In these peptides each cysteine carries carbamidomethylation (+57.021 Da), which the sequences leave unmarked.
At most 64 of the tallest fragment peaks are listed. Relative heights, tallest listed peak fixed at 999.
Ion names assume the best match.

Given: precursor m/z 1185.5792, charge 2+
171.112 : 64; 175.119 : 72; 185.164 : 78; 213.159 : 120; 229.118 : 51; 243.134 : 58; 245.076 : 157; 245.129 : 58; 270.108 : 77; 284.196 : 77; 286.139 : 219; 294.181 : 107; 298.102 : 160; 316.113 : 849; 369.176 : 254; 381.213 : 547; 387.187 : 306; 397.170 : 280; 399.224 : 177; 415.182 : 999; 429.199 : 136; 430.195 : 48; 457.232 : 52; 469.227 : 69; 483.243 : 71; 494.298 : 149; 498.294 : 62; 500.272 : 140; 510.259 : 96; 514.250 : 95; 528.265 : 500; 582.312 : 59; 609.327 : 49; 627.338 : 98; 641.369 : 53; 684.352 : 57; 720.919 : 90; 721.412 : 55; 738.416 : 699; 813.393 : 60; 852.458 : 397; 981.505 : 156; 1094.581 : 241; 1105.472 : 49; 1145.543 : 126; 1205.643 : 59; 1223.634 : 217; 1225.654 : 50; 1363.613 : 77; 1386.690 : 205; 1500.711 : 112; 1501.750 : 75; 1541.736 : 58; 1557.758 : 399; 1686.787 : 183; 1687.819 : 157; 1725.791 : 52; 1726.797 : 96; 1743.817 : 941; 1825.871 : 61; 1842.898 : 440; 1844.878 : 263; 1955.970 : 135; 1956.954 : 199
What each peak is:
294.18  y2 +FK
381.21  y3 +S
494.30  y4 +I
641.37  y5 +F
738.42  y6 +P
852.46  y7 +N
981.51  y8 +E
1094.58  y9 +L
1223.63  y10 +E
1386.69  y11 +Y
1557.76  y13 +GN
1686.79  y14 +E
1743.82  y15 +G
1842.90  y16 +V
1955.97  y17 +I
245.08  b2 +ED
316.11  b3 +A
415.18  b4 +V
528.27  b5 +I
627.34  b6 +V
684.35  b7 +G
813.39  b8 +E
1725.79  y15-H2O
1726.80  y15-NH3
1825.87  y16-NH3
298.10  b3-H2O
397.17  b4-H2O
510.26  b5-H2O
609.33  b6-H2O
387.19  a4
500.27  a5
171.11  internal AV
185.16  internal VI-CO
213.16  internal VI
243.13  internal EL
245.13  internal PF
284.20  internal AVI
286.14  internal DAV
399.22  internal DAVI
Best candidate: EDAVIVGEGNYELENPFISFK
Assignment confidence: 0.99
Molecular formula: C108H160N24O36
Calculated mass: 2369.1427 Da
Mass error: +0.5 ppm
Backbone bonds with an ion: 17 of 20
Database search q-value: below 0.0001
Species: Aquifex aeolicus
Precursor neutral mass: 2369.144 Da

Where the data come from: The sample comes from Aquifex aeolicus. Recorded for this sample: strain: VF5; material: cells; medium: SME mineral medium with thiosulfate under H2/CO2; time: late exponential phase; extract: total protein extract (5% SDS), S-Trap digestion. enzyme=trypsin. Instrument and fragmentation method: Q Exactive, HCD.